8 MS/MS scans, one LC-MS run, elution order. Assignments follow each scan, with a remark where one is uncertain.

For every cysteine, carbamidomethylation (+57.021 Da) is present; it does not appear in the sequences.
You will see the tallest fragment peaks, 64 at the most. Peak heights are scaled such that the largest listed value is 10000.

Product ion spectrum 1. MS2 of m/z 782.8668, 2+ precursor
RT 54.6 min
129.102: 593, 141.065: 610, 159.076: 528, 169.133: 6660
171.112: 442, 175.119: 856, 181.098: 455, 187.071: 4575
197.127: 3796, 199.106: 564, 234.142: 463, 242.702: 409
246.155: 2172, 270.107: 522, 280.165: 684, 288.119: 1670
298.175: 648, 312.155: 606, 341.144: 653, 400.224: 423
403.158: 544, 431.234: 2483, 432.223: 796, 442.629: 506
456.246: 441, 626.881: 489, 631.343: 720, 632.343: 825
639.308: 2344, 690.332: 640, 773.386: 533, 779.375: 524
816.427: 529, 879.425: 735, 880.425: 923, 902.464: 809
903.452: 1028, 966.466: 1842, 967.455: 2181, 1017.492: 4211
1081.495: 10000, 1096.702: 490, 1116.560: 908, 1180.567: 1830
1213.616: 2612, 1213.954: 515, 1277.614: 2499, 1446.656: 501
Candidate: GETPVNSTM[Oxidation]SIGQ[Deamidated]AR (likely, 80%); GETPVN[Deamidated]STM[Oxidation]SIGQAR (long shot, 10%)
Same sequence; the site is what is uncertain.
Protein match: Guanine nucleotide-binding protein G(I)/G(S)/G(O) subunit gamma-3 (Gng3, P63216); Neutral mass: 1563.719 Da
Ion assignments under the best match: y10 = 1081.495, int PV-CO = 169.133, b2 = 187.071, y10-CH4SO = 1017.492, int PV = 197.127, y12-CH4SO = 1213.616, y12 = 1277.614, y12++ = 639.308, y9 = 967.455, y2 = 246.155, y11 = 1180.567, b3 = 288.119, y9-CH4SO = 903.452, y8 = 880.425, y11-CH4SO = 1116.560, y1 = 175.119, y6 = 632.343, y4 = 432.223, int TPV-H2O = 280.165, int TPV = 298.175, int TP = 199.106, y8-CH4SO = 816.427, a2 = 159.076, y7 = 779.375, b3-H2O = 270.107, int TP-H2O = 181.098, int IG = 171.112

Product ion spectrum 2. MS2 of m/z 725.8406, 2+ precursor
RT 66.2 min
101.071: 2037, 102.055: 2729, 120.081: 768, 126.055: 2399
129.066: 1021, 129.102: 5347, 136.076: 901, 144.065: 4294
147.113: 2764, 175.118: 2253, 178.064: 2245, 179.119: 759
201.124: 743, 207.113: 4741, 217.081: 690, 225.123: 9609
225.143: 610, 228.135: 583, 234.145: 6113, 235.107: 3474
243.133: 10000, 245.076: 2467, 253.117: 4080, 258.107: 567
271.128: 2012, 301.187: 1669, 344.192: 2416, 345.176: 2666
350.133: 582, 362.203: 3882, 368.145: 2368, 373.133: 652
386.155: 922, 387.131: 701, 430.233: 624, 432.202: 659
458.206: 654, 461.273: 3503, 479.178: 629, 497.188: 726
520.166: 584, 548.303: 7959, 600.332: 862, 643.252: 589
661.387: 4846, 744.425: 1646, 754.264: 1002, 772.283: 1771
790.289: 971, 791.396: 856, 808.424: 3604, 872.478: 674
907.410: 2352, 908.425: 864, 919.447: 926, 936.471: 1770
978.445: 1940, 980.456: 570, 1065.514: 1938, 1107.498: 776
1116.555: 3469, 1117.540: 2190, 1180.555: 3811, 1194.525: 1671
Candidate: unidentified
Neutral mass: 1449.667 Da

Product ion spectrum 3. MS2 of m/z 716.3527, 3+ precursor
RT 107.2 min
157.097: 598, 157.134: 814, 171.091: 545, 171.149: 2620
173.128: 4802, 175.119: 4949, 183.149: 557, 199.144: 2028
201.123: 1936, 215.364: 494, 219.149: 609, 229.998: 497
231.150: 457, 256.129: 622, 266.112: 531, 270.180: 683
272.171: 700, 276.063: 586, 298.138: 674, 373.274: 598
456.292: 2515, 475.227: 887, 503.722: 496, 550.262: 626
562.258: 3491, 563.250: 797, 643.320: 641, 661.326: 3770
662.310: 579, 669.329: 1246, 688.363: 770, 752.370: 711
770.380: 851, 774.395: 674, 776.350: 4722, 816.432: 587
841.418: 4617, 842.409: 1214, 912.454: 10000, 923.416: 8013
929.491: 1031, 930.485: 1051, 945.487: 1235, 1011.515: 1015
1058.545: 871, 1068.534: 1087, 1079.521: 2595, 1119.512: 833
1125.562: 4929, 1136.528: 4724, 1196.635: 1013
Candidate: [Delta:H(2)C(2)]-RGTGGVDTAAVGGVFDVSNADR (toss-up, 60%)
Neutral mass: 2146.036 Da
Ion assignments: b10 = 912.454, y8 = 923.416, y1 = 175.119, b13 = 1125.562, y11 = 1136.528, y7 = 776.350, b9 = 841.418, y6 = 661.326, y5 = 562.258, y10 = 1079.521, b7 = 669.329, b12 = 1068.534, b11 = 1011.515, y4 = 475.227, b8 = 770.380, y11-NH3 = 1119.512, b8-H2O = 752.370, y6-H2O = 643.320, int GV = 157.097

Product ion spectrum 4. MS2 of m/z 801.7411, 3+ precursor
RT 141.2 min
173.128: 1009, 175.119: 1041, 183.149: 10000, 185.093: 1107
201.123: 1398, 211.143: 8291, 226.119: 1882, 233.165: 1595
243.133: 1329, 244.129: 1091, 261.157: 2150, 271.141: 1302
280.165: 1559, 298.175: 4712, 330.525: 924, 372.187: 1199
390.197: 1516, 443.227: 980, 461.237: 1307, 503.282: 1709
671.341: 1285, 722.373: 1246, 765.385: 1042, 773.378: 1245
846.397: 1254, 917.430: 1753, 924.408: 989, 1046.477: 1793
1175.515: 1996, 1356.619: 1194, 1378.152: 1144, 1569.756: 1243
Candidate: [Delta:H(2)C(2)]-LASYLDKVQALEEANNDLENK (very likely, 90%)
Share of listed intensity explained: 71%; Protein match: Keratin, type I cytoskeletal 9 (KRT9, P35527); Neutral mass: 2402.201 Da; Stretches of unproven order: L1-A2, L5-L11, N15-D17, N20-K21
Ion assignments: a2 = 183.149, b2 = 211.143, b3 = 298.175, y2 = 261.157, y10 = 1175.515, y9 = 1046.477, y8 = 917.430, y4 = 503.282, b3-H2O = 280.165, y3 = 390.197, int LE = 243.133, b4 = 461.237, b6-H2O = 671.341, y7 = 846.397, y3-H2O = 372.187, y2-NH3 = 244.129, b4-H2O = 443.227

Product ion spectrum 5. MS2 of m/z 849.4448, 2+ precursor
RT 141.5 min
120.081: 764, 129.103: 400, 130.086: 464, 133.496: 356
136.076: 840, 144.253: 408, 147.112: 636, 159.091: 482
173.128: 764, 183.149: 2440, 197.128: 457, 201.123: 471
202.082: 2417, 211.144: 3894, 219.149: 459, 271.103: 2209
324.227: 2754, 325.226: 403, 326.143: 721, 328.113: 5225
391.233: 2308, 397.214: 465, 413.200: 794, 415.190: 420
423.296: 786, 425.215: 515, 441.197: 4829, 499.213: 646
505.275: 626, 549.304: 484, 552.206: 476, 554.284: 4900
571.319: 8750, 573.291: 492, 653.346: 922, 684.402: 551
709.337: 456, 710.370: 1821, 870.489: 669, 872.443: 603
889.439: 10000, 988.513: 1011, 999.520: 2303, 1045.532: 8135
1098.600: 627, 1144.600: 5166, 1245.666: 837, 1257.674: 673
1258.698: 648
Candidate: N[Deamidated]DPLLVGVPASENPFK (near certain, 98%)
Share of listed intensity explained: 68%; Protein match: Guanine nucleotide-binding protein G(I)/G(S)/G(O) subunit gamma-7 (Gng7, Q61016); Neutral mass: 1696.875 Da; Stretches of unproven order: N1-P3, P9-E12, P14-F15
Ion assignments: y8 = 889.439, y10 = 1045.532, b3 = 328.113, y11 = 1144.600, b5 = 554.284, b4 = 441.197, int PL = 211.144, int PLL = 324.227, int PL-CO = 183.149, y3 = 391.233, b7 = 710.370, y9 = 988.513, b6 = 653.346, a4 = 413.200, int PLLV = 423.296, immonium F = 120.081, y12 = 1257.674, int PASEN = 499.213, y1 = 147.112, y4 = 505.275, y1-NH3 = 130.086, int VP = 197.128, y1-H2O = 129.103

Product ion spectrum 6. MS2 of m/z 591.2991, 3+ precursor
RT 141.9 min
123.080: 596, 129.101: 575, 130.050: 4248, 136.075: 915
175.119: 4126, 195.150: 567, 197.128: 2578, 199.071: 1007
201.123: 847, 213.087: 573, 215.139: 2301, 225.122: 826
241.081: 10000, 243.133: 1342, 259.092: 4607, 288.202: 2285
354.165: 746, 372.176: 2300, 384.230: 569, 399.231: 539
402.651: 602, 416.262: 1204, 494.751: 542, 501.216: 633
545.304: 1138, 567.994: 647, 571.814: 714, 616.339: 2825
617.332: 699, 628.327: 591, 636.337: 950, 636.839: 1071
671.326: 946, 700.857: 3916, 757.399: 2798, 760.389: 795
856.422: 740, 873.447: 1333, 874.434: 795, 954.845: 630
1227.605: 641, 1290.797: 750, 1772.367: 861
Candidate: [Acetyl]-TDLEELSLGPRDAGTR (long shot, 35%)
Neutral mass: 1770.875 Da
Ion assignments: b2-H2O = 241.081, b2 = 259.092, y1 = 175.119, y13++ = 700.857, y14++ = 757.399, int LE-CO = 215.139, b3 = 372.176, int LE = 243.133, y12++ isotope = 636.839, y12++ = 636.337, int LS = 201.123, int LE-H2O = 225.122, b3-H2O = 354.165, y11++ = 571.814, b4 = 501.216

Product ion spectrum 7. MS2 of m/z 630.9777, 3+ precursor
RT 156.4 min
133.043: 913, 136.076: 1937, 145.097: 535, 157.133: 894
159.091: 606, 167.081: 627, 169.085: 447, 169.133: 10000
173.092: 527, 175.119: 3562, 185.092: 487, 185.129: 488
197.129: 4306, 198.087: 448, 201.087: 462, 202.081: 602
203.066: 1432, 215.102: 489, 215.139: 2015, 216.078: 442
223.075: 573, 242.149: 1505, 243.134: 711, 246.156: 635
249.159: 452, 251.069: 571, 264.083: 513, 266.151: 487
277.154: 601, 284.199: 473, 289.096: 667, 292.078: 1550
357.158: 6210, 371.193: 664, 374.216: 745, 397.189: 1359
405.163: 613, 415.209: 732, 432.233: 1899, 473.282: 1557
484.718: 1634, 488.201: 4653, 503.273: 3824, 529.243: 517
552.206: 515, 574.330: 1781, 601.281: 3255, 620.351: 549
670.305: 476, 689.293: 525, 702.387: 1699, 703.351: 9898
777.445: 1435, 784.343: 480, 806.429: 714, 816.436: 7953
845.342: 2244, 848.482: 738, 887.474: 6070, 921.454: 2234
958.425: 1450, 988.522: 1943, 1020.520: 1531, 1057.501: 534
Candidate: [Delta:H(2)C(2)]-AVCMLSNTTAIAEAWAR (very likely, 90%)
Share of listed intensity explained: 67%; Neutral mass: 1889.911 Da; Stretches of unproven order: A1-V2, S6-T8, A12-E13
Ion assignments: a2 = 169.133, y6 = 703.351, y7 = 816.436, b3 = 357.158, y8 = 887.474, b4 = 488.201, b2 = 197.129, y4 = 503.273, y1 = 175.119, b5 = 601.281, y9 = 988.522, y3 = 432.233, int CM = 292.078, immonium C(cam) = 133.043, int AI-CO = 157.133, y3-NH3 = 415.209, y2 = 246.156, int CML = 405.163, immonium W = 159.091, int SN = 202.081, int TA-CO = 145.097, int TA = 173.092, int CM-CO = 264.083, int AI = 185.129, b7-H2O = 784.343, b6-H2O = 670.305, int AE = 201.087

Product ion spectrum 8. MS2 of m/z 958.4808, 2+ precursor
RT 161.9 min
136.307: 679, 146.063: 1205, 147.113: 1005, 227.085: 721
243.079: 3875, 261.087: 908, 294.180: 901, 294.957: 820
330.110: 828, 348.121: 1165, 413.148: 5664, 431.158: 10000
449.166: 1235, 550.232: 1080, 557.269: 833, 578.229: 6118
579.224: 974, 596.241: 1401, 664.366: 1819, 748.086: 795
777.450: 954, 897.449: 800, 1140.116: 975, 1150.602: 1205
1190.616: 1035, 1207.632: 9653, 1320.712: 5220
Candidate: [Delta:H(2)C(2)]-M[Oxidation]SSTFIGNSTAIQELFK (very likely, 90%)
Share of listed intensity explained: 78%; Protein match: Tubulin beta-3 chain (Tubb3, Q9ERD7); Neutral mass: 1914.947 Da; Stretches of unproven order: M1-S2, N8-A11, Q13-L15
Ion assignments: b4-H2O = 431.158, y11 = 1207.632, b5-H2O = 578.229, y12 = 1320.712, b2-H2O = 243.079, y5 = 664.366, b5 = 596.241, b4 = 449.166, a1 = 146.063, y10 = 1150.602, b3 = 348.121, y11-NH3 = 1190.616, y1 = 147.113, y6 = 777.450, b2 = 261.087, y2 = 294.180, b3-H2O = 330.110

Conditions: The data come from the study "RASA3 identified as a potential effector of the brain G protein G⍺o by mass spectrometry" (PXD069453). Organism(s): Mus musculus. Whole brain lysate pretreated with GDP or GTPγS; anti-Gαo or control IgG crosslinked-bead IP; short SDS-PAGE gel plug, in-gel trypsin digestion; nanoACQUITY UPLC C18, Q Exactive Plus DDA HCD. Enzyme: trypsin. Instrument: Q Exactive Plus, HCD.